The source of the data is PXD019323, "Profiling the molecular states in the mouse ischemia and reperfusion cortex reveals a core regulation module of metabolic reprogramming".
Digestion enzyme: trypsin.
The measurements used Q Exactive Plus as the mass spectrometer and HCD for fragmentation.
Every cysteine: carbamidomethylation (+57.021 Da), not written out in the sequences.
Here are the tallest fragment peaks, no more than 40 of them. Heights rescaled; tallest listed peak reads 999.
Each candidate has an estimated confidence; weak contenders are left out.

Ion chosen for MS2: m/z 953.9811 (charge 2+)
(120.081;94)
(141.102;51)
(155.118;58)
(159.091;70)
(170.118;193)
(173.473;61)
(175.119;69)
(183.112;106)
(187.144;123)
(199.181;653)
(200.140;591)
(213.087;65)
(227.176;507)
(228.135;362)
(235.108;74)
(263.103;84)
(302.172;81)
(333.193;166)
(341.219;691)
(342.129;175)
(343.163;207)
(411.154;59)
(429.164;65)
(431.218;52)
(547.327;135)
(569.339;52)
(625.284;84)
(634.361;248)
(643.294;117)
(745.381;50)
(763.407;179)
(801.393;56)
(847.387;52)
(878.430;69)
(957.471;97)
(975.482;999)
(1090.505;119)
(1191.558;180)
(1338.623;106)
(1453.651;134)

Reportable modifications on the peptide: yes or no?
Yes. Modification list: hydroxyisobutyrylation on K13.

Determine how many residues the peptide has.
15 residues.

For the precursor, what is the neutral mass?
1905.948 Da, found by subtracting 1.00728 from the m/z and multiplying the difference by 2.

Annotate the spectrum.
y7 (975.482), b3 (341.219), a2 (199.181), internal IN-CO (200.140), b2 (227.176), internal IN (228.135), y4 (634.361), internal NID (343.163), y9 (1191.558), y5 (763.407), internal PDE (342.129), y2 (333.193), y3 (547.327), y11 (1453.651), y8 (1090.505), internal PDESK[+86.0368] (643.294), y10 (1338.623), y7-H2O (957.471), imm. F (120.081), internal DF (263.103), internal SK[+86.0368] (302.172), internal DF-CO (235.108), imm. W (159.091), y6 (878.430), internal TDPD (429.164), internal DP (213.087), b5 (569.339), internal ESK[+86.0368] (431.218), y5-H2O (745.381)

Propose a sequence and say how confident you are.
LINIDFTDPDESK[+86.0368]WK
Reliability: fairly high, 90%